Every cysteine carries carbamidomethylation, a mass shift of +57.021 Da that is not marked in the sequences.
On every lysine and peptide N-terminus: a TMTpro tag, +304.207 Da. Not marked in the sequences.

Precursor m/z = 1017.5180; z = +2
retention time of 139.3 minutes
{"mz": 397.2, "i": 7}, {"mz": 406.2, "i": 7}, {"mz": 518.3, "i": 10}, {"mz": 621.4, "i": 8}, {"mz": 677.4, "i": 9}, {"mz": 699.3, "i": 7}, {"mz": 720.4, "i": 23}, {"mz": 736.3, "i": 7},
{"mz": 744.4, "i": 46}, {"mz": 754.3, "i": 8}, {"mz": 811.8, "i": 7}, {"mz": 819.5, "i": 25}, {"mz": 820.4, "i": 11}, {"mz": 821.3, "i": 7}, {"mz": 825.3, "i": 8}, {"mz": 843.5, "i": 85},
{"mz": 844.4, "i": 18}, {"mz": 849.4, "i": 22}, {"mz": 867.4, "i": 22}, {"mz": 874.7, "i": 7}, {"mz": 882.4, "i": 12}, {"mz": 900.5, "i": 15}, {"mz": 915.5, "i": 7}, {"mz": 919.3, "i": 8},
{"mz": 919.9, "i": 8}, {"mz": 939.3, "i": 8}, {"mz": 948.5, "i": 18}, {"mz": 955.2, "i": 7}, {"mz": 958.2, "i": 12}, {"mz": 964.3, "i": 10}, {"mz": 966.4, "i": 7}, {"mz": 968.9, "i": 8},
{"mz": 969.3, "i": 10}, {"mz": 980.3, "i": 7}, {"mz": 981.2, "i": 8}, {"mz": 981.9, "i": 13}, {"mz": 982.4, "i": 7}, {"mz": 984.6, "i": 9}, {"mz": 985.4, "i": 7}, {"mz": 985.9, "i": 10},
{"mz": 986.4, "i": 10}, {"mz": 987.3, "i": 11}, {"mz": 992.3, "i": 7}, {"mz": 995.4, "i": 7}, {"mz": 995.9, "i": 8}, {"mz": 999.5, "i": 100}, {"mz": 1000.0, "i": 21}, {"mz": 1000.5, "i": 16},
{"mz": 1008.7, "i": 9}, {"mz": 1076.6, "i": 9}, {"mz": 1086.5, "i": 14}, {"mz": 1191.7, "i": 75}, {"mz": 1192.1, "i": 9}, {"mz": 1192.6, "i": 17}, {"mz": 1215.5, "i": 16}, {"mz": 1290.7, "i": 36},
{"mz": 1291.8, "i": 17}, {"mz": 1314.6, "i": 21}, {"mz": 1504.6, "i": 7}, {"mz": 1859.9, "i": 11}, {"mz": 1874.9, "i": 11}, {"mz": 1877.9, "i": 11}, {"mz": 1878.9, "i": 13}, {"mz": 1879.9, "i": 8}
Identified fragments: 518.3 is y4 | 744.4 is y6 | 843.5 is y7 | 1086.5 is y9 | 1215.5 is y10 | 1314.6 is y11 | 406.2 is b1 | 621.4 is b3 | 720.4 is b4 | 819.5 is b5 | 948.5 is b6 | 1076.6 is b7 | 1191.7 is b8 | 1290.7 is b9 | 1859.9 is b14 | 825.3 is y7-H2O | 1008.7 is precursor-H2O++ | 820.4 is b5 13C | 844.4 is y7 13C | 1291.8 is b9 13C
Top candidate: TSQVVEQDVPEEVDR, firm
Modifications: only the fixed ones
Molecular formula: C79[13C]7H141N21[15N]2O33
Theoretical neutral mass: 2033.0238 Da
Bonds covered: 10 of 14
Species: Homo sapiens

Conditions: Sample species: Homo sapiens. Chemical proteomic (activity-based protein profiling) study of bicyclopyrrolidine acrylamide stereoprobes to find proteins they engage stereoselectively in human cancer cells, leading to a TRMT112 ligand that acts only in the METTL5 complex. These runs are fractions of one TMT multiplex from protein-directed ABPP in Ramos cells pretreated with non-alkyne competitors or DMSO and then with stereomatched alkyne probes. Sample details: strain: Ramos; material: cells; extract: streptavidin enrichment of probe-labelled proteins (protein-directed ABPP); method: TMT multiplex, MS3, Orbitrap; multiplexed conditions: DMSO or competitors FWG-1A, FWG-1B, FWG-2A, FWG-2B (50 µM, 3 h) followed by alkyne probes FWG-3A, FWG-3B, FWG-4A, FWG-4B (10 µM, 1 h); fraction: 02. Enzyme: trypsin. Peptides were fragmented with CID. Fragment masses are of low resolution, good to about 0.5 m/z.